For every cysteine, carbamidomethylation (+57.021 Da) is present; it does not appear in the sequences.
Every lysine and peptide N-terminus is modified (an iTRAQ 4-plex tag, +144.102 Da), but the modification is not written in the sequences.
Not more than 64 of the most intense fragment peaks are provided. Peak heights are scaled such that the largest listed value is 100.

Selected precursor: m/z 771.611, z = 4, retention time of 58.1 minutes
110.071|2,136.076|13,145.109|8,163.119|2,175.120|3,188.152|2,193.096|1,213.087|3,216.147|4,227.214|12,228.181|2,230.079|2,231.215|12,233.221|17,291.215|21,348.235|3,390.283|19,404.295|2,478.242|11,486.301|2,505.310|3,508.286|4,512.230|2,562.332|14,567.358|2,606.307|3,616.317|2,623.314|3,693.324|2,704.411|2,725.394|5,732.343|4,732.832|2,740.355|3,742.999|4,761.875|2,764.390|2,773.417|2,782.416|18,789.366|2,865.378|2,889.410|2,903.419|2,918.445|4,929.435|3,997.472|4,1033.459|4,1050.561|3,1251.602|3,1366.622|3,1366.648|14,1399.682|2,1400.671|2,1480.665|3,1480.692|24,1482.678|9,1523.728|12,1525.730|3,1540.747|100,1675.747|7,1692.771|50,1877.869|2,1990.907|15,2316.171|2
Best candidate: AFDQSGDKNDNPDIADYM[Oxidation]GYGDVK
Match probability: 0.99
Molecular formula: C124[13C]9H199N32[15N]3O47S
Calculated monoisotopic mass: 3082.4191 Da
Backbone bonds with an ion: 15 of 23
Observed mass: 3082.415 Da
Residues whose order the peaks leave open: F2-D3, G6-D7, K8-D10, I14-M18
Annotation:
- 1692.771: b13
- 1480.692: b11
- 291.215: y1
- 390.283: y2
- 782.416: y6
- 1366.648: b10
- 562.332: y4
- 136.076: imm(Y)
- 478.242: b3
- 145.109: tag ion
- 1675.747: b13-17
- 725.394: y5
- 732.343: b6-18
- 216.147: b1
- 213.087: internal-PD
- 606.307: b4
- 505.310: y3
- 740.355: y17^3+
- 188.152: a1
- 865.378: b7
- 616.317: internal-KNDN
- 230.079: internal-ND
- 789.366: b12^2+
- 693.324: b5

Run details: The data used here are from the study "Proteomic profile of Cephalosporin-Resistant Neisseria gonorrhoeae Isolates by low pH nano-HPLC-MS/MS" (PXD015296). Species: Neisseria gonorrhoeae. Sample details: material: cells; medium: GC agar; time: 20 h growth; extract: whole-cell lysate, tryptic peptides; itraq channels: reference strain ATCC 49226 (114) and three cephalosporin-resistant clinical isolates (115, 116, 117). The digest was prepared with trypsin. Analysis was carried out on Q Exactive.